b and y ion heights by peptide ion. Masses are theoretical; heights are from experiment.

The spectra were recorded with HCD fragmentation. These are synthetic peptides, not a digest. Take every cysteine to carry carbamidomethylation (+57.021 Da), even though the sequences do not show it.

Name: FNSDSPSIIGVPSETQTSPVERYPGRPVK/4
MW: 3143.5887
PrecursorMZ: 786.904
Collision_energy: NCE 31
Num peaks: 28
147.1128 30 y1
186.1237 4 y5^3
246.1812 7 y2
262.1186 103 b2
343.2340 40 y3
349.1506 20 b3
464.1776 21 b4
486.7905 14 y8^2
551.2096 45 b5
648.2624 12 b6
649.3724 48 y11^2
676.6885 192 y18^3
692.8884 84 y12^2
735.2944 50 b7
743.4122 174 y13^2
807.4415 100 y14^2
816.4727 18 y7
848.3785 120 b8
857.9654 172 y15^2
922.4867 126 y16^2
961.4625 16 b9
966.0027 209 y17^2
1014.5291 999 y18^2
1018.4840 74 b10
1064.0632 32 y19^2
1092.5740 156 y20^2
1117.5524 14 b11
1149.1161 43 y21^2

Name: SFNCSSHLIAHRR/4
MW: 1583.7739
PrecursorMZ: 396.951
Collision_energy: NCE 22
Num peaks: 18
175.1190 33 y1
234.6431 7 y3^2
235.1077 122 b2
270.1617 5 y4^2
301.5192 12 y7^3
326.7037 13 y5^2
330.5299 8 y8^3
359.5406 33 y9^3
383.2458 44 y6^2
412.8841 250 y10^3
450.8984 999 y11^3
451.7752 53 y7^2
495.2912 104 y8^2
499.9212 150 y12^3
538.8073 497 y9^2
539.3161 243 y4
618.8226 205 y10^2
675.8440 37 y11^2

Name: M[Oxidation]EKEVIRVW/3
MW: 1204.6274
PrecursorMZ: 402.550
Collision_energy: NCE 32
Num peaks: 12
205.0972 192 y1
277.0853 49 b2
304.1656 82 y2
405.1802 50 b3
451.7419 72 b7^2
460.2667 798 y3
465.2820 31 y7^2
534.2228 187 b4
573.3508 999 y4
633.2913 56 b5
672.4191 233 y5
801.4617 96 y6

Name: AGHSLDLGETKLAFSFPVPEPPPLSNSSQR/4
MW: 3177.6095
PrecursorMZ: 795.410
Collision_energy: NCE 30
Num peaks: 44
175.1190 22 y1
266.1248 63 b3
353.1568 43 b4
444.7303 93 y8^2
466.2408 39 b5
477.2416 15 y4
493.2567 485 y9^2
541.7831 999 y10^2
581.2678 70 b6
591.2845 23 y5
606.3044 11 y11^2
611.8250 20 b12^2
624.3281 7 b18^3
647.3435 30 b13^2
654.8307 63 y12^2
678.3165 75 y6
694.3519 83 b7
720.8777 27 b14^2
751.3734 26 b8
764.3937 65 b15^2
764.3951 65 b22^3
791.4006 39 y7
834.4407 17 b24^3
837.9279 66 b16^2
863.4514 20 b25^3
880.4159 62 b9
886.4543 26 b17^2
888.4534 249 y8
901.4656 14 b26^3
930.4763 8 b27^3
935.9885 34 b18^2
981.4636 49 b10
985.5061 183 y9
1035.5364 10 y19^2
1049.0363 11 b20^2
1082.5588 243 y10
1109.5586 14 b11
1194.6154 11 b23^2
1211.6014 26 y11
1222.6426 10 b12
1293.6797 14 b13
1308.6543 148 y12
1440.7482 14 b14
1674.8486 10 b16

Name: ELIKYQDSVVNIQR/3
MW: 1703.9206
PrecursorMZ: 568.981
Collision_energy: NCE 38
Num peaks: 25
175.1190 198 y1
208.6344 1 y3^2
243.1339 93 b2
303.1775 130 y2
315.1901 8 y5^2
356.2180 12 b3
416.2616 194 y3
484.3130 9 b4
489.2505 17 b8^2
530.3045 742 y4
629.3729 999 y5
647.3763 35 b5
675.3622 37 y11^2
728.4413 151 y6
731.9042 5 y12^2
775.4349 19 b6
788.4463 10 y13^2
815.4734 96 y7
890.4618 23 b7
930.5003 66 y8
977.4938 25 b8
1058.5588 47 y9
1076.5623 6 b9
1221.6222 62 y10
1349.7172 4 y11